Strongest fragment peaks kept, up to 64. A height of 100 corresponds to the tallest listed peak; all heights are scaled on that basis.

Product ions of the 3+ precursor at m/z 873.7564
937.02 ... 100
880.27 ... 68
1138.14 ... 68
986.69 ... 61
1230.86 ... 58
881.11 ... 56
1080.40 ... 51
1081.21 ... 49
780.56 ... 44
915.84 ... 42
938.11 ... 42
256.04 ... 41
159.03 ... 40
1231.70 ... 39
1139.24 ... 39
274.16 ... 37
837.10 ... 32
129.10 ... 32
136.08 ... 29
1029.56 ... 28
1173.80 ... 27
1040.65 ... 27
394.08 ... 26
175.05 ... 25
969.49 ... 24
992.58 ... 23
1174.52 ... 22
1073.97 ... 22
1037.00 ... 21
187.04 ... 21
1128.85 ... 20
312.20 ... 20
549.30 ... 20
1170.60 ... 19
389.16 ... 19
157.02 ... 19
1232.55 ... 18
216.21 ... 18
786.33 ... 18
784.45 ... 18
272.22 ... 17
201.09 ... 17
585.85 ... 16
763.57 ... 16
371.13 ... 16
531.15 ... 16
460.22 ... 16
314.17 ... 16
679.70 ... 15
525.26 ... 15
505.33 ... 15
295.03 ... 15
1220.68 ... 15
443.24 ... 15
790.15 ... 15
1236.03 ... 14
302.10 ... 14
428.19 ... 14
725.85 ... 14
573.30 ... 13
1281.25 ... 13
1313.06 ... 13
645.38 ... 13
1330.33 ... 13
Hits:
1. ASDADSTVLSIGGSKPEDMLWFHR [99%]
Chemical formula: C114H175N31O38S
Calculated monoisotopic mass: 2618.2435 Da
Intensity explained: 42%
Labelled peaks:
937.02 ... 100 (y16^2+)
880.27 ... 68 (y15^2+)
1138.14 ... 68 (y20^2+)
986.69 ... 61 (y17^2+)
1230.86 ... 58 (y22^2+ or y9)
881.11 ... 56 (unknown)
1080.40 ... 51 (y19^2+)
1081.21 ... 49 (unknown)
780.56 ... 44 (y13^2+)
915.84 ... 42 (unknown)
938.11 ... 42 (unknown)
256.04 ... 41 (b3-H2O)
159.03 ... 40 (unknown)
1231.70 ... 39 (unknown)
1139.24 ... 39 (unknown)
274.16 ... 37 (b3)
837.10 ... 32 (y14^2+)
129.10 ... 32 (unknown)
136.08 ... 29 (unknown)
1029.56 ... 28 (unknown)
1173.80 ... 27 (y21^2+)
1040.65 ... 27 (unknown)
394.08 ... 26 (unknown)
175.05 ... 25 (y1)
969.49 ... 24 (unknown)
992.58 ... 23 (unknown)
1174.52 ... 22 (b13)
1073.97 ... 22 (unknown)
1037.00 ... 21 (y18^2+)
187.04 ... 21 (unknown)
1128.85 ... 20 (unknown)
312.20 ... 20 (y2)
549.30 ... 20 (unknown)
1170.60 ... 19 (unknown)
389.16 ... 19 (unknown)
157.02 ... 19 (y1-H2O or y2^2+)
1232.55 ... 18 (unknown)
216.21 ... 18 (unknown)
786.33 ... 18 (unknown)
784.45 ... 18 (unknown)
272.22 ... 17 (unknown)
201.09 ... 17 (unknown)
585.85 ... 16 (unknown)
763.57 ... 16 (unknown)
371.13 ... 16 (unknown)
531.15 ... 16 (unknown)
460.22 ... 16 (b5)
314.17 ... 16 (unknown)
679.70 ... 15 (unknown)
525.26 ... 15 (unknown)
505.33 ... 15 (unknown)
295.03 ... 15 (unknown)
1220.68 ... 15 (unknown)
443.24 ... 15 (unknown)
790.15 ... 15 (unknown)
1236.03 ... 14 (unknown)
302.10 ... 14 (unknown)
428.19 ... 14 (unknown)
725.85 ... 14 (unknown)
573.30 ... 13 (unknown)
1281.25 ... 13 (unknown)
1313.06 ... 13 (unknown)
645.38 ... 13 (y4)
1330.33 ... 13 (unknown)

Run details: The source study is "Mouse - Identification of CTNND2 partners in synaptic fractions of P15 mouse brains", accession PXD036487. Sample origin: Mus musculus. Sample conditions: strain: Swiss; material: brain synaptic membrane fraction; time: postnatal day 15. Proteins were proteolysed with trypsin. Instrument = Orbitrap Fusion; fragmentation = HCD. Fragment tolerance: 0.5 m/z.